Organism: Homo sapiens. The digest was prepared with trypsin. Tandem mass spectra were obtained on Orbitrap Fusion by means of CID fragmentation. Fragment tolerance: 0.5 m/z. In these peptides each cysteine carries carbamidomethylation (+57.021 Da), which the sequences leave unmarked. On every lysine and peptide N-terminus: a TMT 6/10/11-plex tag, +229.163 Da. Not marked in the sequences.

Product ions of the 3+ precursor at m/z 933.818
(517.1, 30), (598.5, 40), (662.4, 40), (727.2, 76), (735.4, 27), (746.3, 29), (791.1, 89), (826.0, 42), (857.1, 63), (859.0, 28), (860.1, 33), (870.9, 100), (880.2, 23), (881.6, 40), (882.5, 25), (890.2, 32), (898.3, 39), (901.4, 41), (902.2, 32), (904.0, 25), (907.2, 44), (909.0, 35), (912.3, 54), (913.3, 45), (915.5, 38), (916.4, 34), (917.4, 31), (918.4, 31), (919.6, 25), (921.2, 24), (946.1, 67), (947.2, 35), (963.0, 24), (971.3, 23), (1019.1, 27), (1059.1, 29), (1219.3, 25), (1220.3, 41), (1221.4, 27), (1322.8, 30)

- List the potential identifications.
  1. KLSNMYQEQCISLEEELAR, 99%

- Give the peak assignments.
  870.9 = b10^2+, 791.1 = b9^2+, 727.2 = b8^2+, 901.4 = b4, 662.4 = b7^2+, 598.5 = b6^2+, 517.1 = b5^2+, 746.3 = y6, 971.3 = b12^2+